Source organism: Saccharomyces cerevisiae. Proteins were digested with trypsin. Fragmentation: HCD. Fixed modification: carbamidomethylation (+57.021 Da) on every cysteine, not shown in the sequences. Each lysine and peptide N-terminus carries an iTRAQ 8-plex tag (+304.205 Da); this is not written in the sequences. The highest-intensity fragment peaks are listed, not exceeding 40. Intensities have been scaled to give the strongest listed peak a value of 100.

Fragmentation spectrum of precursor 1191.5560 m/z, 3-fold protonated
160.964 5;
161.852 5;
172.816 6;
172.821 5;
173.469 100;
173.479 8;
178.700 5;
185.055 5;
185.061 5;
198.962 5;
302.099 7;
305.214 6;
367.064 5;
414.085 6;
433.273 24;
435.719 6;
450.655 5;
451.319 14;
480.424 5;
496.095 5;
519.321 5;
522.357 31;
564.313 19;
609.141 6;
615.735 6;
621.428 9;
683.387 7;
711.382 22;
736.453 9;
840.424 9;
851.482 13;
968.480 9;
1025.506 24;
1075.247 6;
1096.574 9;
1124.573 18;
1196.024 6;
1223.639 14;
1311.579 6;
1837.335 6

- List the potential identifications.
  QMFEQGVVGTGDEYMEEDDASVDDVAK
Confidence in the match: high, 99%
Other candidates: none found

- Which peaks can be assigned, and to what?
  302.099 [int GDE]; 305.214 [intact tag]; 433.273 [b1]; 451.319 [y1]; 522.357 [y2]; 564.313 [b2]; 621.428 [y3]; 683.387 [a3]; 711.382 [b3]; 736.453 [y4]; 840.424 [b4]; 851.482 [y5]; 968.480 [b5]; 1025.506 [b6]; 1096.574 [a7]; 1124.573 [b7]; 1223.639 [b8]